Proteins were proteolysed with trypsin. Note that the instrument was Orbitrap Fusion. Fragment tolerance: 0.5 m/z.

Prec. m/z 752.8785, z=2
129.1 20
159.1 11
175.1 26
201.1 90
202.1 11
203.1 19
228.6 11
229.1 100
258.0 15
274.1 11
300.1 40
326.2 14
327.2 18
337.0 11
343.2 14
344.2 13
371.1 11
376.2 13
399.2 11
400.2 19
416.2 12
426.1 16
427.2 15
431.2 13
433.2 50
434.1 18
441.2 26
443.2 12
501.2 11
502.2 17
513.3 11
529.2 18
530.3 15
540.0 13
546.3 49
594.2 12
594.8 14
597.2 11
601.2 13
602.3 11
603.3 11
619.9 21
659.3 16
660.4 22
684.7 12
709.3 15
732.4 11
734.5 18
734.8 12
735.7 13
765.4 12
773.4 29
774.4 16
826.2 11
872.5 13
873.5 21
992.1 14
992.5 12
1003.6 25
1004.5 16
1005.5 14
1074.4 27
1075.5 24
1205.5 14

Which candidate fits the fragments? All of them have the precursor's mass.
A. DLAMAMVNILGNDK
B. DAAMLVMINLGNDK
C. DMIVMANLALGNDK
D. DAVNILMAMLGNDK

Pick A, DLAMAMVNILGNDK. Number of matched b and y ions: 15 for A, 10 for B, 3 for C and 6 for D.

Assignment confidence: 99%
Marked peaks:
mz,ion
376.2,y3
433.2,y4
546.3,y5
659.3,y6
773.4,y7
872.5,y8
1003.6,y9
1074.4,y10
1205.5,y11
603.3,y11 2+
229.1,b2
300.1,b3
431.2,b4
502.2,b5
732.4,b7
129.1,y1-H2O
416.2,y4-NH3
201.1,a2
434.1,y4 M+1
774.4,y7 M+1
1004.5,y9 M+1